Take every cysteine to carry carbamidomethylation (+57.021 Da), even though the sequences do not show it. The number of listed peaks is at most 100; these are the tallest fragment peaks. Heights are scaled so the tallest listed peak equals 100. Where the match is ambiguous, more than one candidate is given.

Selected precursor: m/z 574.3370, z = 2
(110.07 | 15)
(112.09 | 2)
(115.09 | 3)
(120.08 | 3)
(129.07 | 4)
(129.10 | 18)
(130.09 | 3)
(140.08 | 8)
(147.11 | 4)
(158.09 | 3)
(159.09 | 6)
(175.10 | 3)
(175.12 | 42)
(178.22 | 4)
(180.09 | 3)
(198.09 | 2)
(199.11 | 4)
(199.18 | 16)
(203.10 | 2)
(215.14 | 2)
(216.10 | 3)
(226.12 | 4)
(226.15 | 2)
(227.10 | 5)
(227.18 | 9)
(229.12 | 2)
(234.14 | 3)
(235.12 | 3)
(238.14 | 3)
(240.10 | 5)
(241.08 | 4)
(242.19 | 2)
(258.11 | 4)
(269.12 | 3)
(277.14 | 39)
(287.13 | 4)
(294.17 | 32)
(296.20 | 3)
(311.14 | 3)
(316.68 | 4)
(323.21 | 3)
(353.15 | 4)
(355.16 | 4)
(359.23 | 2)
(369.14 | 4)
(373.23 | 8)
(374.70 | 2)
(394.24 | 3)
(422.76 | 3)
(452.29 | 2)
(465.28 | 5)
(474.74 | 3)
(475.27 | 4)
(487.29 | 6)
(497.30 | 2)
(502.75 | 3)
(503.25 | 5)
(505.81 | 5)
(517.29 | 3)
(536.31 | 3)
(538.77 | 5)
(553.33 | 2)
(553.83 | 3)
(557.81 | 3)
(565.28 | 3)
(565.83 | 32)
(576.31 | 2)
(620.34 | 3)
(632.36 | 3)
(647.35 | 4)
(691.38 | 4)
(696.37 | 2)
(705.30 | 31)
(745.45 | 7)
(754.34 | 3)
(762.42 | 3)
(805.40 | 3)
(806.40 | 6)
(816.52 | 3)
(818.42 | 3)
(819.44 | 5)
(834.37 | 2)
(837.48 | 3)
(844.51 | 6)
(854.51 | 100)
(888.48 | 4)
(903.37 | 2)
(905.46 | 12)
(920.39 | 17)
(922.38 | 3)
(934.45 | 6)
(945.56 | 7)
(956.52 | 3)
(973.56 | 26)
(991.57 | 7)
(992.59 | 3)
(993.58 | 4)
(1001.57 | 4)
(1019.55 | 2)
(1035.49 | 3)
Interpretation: HRPQLLVER (confidence 99%)
Molecular formula: C50H86N18O13; Precursor mass error: -2.4 ppm; Explained intensity: 55%; Bonds covered: 6 of 8; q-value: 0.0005; Protein match: Glutamine--tRNA ligase (QARS1, P47897); Measured neutral mass: 1146.659 Da
Marked peaks:
m/z 110.07: H immonium
m/z 112.09: R-NH3 immonium
m/z 158.09: y1-NH3
m/z 175.12: y1
m/z 199.18: internal LL-CO
m/z 226.12: internal PQ
m/z 227.18: internal LL
m/z 229.12: internal VE
m/z 277.14: b2-NH3
m/z 287.13: y2-NH3
m/z 294.17: b2
m/z 316.68: b5++
m/z 373.23: b6++
m/z 422.76: b7++
m/z 452.29: internal PQLL
m/z 487.29: b8++
m/z 497.30: y8-NH3++
m/z 505.81: y8++
m/z 565.83: p-NH3++
m/z 632.36: b5
m/z 745.45: b6
m/z 816.52: a7
m/z 837.48: y7-NH3
m/z 844.51: b7
m/z 854.51: y7
m/z 945.56: a8
m/z 973.56: b8
m/z 993.58: y8-NH3

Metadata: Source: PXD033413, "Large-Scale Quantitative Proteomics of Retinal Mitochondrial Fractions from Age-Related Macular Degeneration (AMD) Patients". Sample organism: Homo sapiens. Label-free quantitative proteomics of organelle (mitochondria)-enriched fractions of retinal pigment epithelium from human donor eyes, comparing donors without AMD (Minnesota Grading System stage 1) with donors with early AMD (stage 2). The aim is to find dysregulation of the RPE mitochondrial proteome during the transition from healthy aging to early AMD. The sample: material: retinal pigment epithelium, organelle-enriched fraction; clinical group: early AMD (Minnesota Grading System stage 2). Digestion: trypsin. Instrument of acquisition: Orbitrap Fusion Lumos.